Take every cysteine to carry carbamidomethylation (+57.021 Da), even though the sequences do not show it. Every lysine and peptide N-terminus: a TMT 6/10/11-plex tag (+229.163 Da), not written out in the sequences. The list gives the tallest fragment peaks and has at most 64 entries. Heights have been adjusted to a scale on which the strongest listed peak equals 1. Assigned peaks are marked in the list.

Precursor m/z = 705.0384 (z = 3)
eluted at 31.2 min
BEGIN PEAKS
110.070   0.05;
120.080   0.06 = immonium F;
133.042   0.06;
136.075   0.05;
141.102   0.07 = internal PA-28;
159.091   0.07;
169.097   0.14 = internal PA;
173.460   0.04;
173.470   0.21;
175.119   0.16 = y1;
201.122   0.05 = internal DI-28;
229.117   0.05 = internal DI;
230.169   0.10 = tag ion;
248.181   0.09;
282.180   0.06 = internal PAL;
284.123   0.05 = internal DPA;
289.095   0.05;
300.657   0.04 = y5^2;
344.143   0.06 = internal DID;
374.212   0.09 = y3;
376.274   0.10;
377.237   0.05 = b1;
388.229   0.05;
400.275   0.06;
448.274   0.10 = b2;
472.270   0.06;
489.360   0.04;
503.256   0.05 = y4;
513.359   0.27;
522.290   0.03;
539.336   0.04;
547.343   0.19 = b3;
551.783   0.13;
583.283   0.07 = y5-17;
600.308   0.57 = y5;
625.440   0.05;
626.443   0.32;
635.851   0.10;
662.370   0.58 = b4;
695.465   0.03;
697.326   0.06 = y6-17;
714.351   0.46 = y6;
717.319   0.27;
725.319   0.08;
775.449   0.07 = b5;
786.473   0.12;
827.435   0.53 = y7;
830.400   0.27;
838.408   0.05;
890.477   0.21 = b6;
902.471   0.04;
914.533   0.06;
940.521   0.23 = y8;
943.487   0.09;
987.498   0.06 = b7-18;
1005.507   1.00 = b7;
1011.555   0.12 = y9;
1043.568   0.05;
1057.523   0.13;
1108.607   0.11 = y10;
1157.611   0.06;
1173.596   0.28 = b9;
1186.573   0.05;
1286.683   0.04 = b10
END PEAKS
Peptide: FAVDIDDPALLNPEAQR (secure)
PTMs: only the fixed ones
Molecular formula: C91[13C]4H150N23[15N]O30
Theoretical neutral mass: 2112.1054 Da
Precursor mass error: -5.7 ppm
Matched intensity: 64%
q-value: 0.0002
Protein: Serine/threonine-protein kinase TOR (CTHT_0046380, G0S9M0)
Organism: Chaetomium thermophilum
Residues the ladder does not order: A15-Q16

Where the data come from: The sample analysed here came from Thermochaetoides thermophila. The digest was prepared with trypsin. For these measurements the instrument was Q Exactive Plus and fragmentation was done by HCD.